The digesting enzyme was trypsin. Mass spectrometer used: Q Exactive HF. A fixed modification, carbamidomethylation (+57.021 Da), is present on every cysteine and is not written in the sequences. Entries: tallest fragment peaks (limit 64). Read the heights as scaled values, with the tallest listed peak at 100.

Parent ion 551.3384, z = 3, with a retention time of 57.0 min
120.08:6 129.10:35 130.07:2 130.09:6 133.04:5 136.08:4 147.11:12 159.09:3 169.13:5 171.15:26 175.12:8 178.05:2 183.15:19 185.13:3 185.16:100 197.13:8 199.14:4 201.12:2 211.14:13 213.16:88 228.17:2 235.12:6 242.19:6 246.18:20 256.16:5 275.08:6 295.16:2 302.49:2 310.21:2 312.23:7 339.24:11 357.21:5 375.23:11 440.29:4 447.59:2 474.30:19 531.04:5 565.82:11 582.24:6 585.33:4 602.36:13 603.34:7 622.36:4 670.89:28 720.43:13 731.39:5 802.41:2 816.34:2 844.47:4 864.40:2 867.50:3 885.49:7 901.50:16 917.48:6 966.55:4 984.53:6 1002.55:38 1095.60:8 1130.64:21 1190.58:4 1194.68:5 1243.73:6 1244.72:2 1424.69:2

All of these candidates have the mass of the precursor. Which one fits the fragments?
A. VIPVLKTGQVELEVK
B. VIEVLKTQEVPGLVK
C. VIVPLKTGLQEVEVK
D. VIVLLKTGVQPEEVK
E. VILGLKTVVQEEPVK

C.

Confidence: confident
What each peak is: y1-H2O at 129.10, y1-NH3 at 130.09, y1 at 147.11, internal VP-CO at 169.13, internal PL-CO at 183.15, a2 at 185.16, internal VP at 197.13, internal PL at 211.14, b2 at 213.16, y2-H2O at 228.17, internal LK at 242.19, y2 at 246.18, internal IVP at 310.21, b3 at 312.23, internal PLK at 339.24, y3-H2O at 357.21, internal PLKT at 440.29, y10++ at 565.82, y5-H2O at 585.33, y5 at 603.34, y11++ at 622.36, y12++ at 670.89, y13++ at 720.43, y6 at 731.39, y7 at 844.47, y8 at 901.50, y9-H2O at 984.53, y9 at 1002.55, y10 at 1130.64, y11 at 1243.73